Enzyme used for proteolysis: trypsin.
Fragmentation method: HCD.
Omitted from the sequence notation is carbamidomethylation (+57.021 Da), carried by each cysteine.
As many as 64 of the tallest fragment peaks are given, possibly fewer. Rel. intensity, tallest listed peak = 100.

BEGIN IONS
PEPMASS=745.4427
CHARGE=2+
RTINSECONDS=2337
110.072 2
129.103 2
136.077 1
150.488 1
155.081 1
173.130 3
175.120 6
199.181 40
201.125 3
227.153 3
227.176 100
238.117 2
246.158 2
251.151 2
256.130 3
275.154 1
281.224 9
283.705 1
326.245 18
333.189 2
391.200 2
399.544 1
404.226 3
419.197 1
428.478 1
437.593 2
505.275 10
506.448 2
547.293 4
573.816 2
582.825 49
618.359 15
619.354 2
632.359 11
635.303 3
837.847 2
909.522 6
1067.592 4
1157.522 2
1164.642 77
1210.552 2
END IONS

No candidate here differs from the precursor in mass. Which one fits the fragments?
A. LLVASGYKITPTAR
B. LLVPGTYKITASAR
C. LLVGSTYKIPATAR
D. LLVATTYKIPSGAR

The answer is B. Match counts for b and y ions: 8 for A, 13 for B, 7 for C and 8 for D.

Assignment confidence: 0.99
Explained peaks: 136.077 imm(Y); 155.081 int. PG; 175.120 y1; 199.181 a2; 227.176 b2; 238.117 int. PGT-18; 246.158 y2; 256.130 int. PGT; 326.245 b3; 333.189 y3; 404.226 y4; 419.197 int. PGTY; 505.275 y5; 547.293 int. PGTYK; 573.816 y11-18^2; 582.825 y11^2; 618.359 y6; 632.359 y12^2; 909.522 y8; 1067.592 y10; 1164.642 y11